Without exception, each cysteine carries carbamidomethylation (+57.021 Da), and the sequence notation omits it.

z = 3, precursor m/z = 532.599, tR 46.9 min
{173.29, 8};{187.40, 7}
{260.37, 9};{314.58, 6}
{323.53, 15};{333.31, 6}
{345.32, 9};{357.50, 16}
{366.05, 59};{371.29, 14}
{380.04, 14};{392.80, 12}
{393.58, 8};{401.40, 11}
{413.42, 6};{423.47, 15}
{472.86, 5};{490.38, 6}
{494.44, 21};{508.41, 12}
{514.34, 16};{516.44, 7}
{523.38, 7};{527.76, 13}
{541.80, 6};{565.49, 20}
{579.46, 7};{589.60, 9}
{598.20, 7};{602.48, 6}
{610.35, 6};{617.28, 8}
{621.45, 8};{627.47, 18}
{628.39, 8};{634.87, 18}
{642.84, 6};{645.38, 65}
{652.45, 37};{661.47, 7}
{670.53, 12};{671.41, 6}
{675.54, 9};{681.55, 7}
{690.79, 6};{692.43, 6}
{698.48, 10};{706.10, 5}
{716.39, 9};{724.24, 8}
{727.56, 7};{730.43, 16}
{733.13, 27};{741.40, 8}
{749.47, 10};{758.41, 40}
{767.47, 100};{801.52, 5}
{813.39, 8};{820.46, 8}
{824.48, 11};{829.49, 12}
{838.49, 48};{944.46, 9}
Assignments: y2 at 260.37, y3 at 423.47, y4 at 494.44, y5 at 565.49, y6 at 652.45, y7 at 767.47, y8 at 838.49, y13++ at 733.13, b5 at 645.38, b5++ at 323.53, b6 at 758.41, b6++ at 380.04, b7 at 829.49, b8 at 944.46, b8++ at 472.86, b9++ at 516.44, y7-H2O at 749.47, y8-H2O at 820.46, b4-NH3 at 514.34, b6-NH3 at 741.40, b13-H2O++ at 716.39, a6 at 730.43
Plausible peptides: {"MNRENLADSAAYLK": 0.99}
Mods: none | Calculated monoisotopic mass: 1594.7773 Da | Explained intensity: 55% | Bond coverage: 9 of 13 | From protein: Reticulon (RTN1, A0ABM5FBZ4) | Protein's organism: Pogona vitticeps | Precursor neutral mass: 1594.775 Da

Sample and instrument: The sample was sourced from Pogona vitticeps. The digesting enzyme was trypsin. The data come from Orbitrap Fusion Lumos. MS2 resolution: low (0.5 m/z tolerance).